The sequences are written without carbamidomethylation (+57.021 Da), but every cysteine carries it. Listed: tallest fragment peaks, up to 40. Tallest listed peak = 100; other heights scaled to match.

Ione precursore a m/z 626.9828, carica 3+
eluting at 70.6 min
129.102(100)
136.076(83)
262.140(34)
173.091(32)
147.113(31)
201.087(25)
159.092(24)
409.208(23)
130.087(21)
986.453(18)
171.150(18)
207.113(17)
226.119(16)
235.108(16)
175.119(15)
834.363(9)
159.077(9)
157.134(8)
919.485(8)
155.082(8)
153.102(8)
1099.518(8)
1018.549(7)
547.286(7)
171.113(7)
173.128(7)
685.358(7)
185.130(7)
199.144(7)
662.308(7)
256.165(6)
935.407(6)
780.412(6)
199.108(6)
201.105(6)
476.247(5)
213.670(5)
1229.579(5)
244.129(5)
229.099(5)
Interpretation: KSLWQHLDADYIFDK (0.90)
Mods: none | Chemical formula: C88H127N21O25 | Calculated mass: 1877.9312 Da | Cleavages seen: 6 of 14
Explained peaks: 129.102 y(1)-H2O, 130.087 y(1)-NH3, 136.076 Y immonium, 147.113 y(1), 159.092 W immonium, 199.108 b(2)-NH3, 244.129 y(2)-H2O, 262.140 y(2), 409.208 y(3), 685.358 y(5), 780.412 b(6), 986.453 y(8), 1099.518 y(9)

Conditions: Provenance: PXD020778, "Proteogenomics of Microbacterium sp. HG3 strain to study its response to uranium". Species: Microbacterium sp. The sample: strain: HG3. The protease used was trypsin. The mass spectrometer used for acquisition was Q Exactive HF.